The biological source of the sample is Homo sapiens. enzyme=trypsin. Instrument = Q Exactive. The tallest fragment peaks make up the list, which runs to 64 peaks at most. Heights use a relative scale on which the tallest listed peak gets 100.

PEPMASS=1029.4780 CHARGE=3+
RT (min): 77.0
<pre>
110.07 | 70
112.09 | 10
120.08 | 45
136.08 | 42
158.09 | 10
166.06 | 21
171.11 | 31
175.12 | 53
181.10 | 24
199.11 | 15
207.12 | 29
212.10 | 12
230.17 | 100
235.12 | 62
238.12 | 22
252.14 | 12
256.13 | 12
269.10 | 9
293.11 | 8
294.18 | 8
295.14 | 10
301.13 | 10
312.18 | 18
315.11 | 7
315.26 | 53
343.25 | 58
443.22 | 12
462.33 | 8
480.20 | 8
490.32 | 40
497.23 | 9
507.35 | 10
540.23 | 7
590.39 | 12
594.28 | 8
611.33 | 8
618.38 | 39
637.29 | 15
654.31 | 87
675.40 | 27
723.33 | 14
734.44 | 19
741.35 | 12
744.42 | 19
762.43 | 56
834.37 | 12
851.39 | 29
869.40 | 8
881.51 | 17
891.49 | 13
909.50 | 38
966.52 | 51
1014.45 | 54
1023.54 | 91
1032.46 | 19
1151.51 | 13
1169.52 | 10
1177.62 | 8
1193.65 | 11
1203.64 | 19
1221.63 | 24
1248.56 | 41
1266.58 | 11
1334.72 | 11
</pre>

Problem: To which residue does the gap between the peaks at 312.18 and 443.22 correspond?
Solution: Delta = 131.04; match: methionine (M) (residue mass 131.04).

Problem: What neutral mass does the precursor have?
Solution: The calculation (m/z − 1.00728) × 3 returns 3085.412 Da.

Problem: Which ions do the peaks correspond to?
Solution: 110.07 is immonium H | 112.09 is immonium R-NH3 | 120.08 is immonium F | 136.08 is immonium Y | 158.09 is y1-NH3+ | 171.11 is internal PT-CO | 175.12 is y1+ | 181.10 is internal PT-H2O | 199.11 is internal PT | 207.12 is internal PH-CO | 212.10 is internal NP | 230.17 is whole tag | 235.12 is internal PH | 238.12 is internal GPT-H2O | 256.13 is internal GPT | 269.10 is internal MH | 293.11 is internal YE | 301.13 is internal HY | 312.18 is y2+ | 315.26 is a1+ | 343.25 is b1+ | 443.22 is y3+ | 462.33 is a2+ | 480.20 is internal PNMH | 490.32 is b2+ | 540.23 is y4-NH3+ | 590.39 is a3+ | 618.38 is b3+ | 637.29 is y5-NH3+ | 654.31 is y5+ | 675.40 is b4+ | 723.33 is y6-H3PO4+ | 734.44 is a5+ | 744.42 is b5-H2O+ | 762.43 is b5+ | 851.39 is y7-H3PO4+ | 881.51 is a6+ | 891.49 is b6-H2O+ | 909.50 is b6+ | 966.52 is b7+ | 1014.45 is y8-H3PO4+ | 1023.54 is b8+ | 1151.51 is y9-H3PO4+ | 1193.65 is a10+ | 1203.64 is b10-H2O+ | 1221.63 is b10+ | 1248.56 is y10-H3PO4+ | 1334.72 is b11+

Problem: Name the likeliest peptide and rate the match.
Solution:
1. [TMT6plex]-IFQGSFGGPTLYENPHYQS[Phospho]PNMHR [secure, 99%]

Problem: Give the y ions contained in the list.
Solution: y1, y2, y3 and y5.